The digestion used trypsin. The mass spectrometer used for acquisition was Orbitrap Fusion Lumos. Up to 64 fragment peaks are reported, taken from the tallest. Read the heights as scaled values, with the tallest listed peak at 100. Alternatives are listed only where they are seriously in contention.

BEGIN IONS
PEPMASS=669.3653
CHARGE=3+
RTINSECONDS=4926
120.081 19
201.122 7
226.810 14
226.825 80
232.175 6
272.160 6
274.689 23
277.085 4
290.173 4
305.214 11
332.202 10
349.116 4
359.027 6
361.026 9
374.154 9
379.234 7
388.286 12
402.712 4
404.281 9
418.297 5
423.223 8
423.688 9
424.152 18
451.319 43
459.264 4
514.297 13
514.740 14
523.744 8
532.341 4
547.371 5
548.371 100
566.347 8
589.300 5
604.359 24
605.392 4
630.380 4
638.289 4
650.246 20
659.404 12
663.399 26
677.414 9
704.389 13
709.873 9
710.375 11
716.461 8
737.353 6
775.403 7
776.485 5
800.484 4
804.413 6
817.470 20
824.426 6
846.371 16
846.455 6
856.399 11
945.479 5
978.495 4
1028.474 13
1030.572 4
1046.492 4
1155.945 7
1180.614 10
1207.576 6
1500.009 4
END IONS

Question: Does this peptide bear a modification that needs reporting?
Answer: Yes, this peptide carries oxidation on M1 and a TMTpro tag on K15.

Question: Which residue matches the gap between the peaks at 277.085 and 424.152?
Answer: Peak-to-peak difference 147.067; matches phenylalanine (F), residue mass 147.068.

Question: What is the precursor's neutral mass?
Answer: The expression (m/z − 1.00728) × 3 evaluates to 2005.074 Da.

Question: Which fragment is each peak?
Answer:
548.371: y2
451.319: y1
274.689: y2^2
650.246: b5
120.081: Imm-F
424.152: b3
846.371: b7
1028.474: b9-H2O
659.404: y3-H2O
305.214: intact tag
677.414: y3
423.223: int. PEPV
272.160: int. SIA
776.485: y4
277.085: b2
1046.492: b9

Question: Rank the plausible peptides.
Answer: M[Oxidation]EFPEPVISIAVEPK[TMTpro] - almost certain, 99%

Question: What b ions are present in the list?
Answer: b2, b3, b5, b7 and b9.

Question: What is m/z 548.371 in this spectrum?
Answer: m/z 548.371 = y2; the last 2 residues (PK), charge 1+.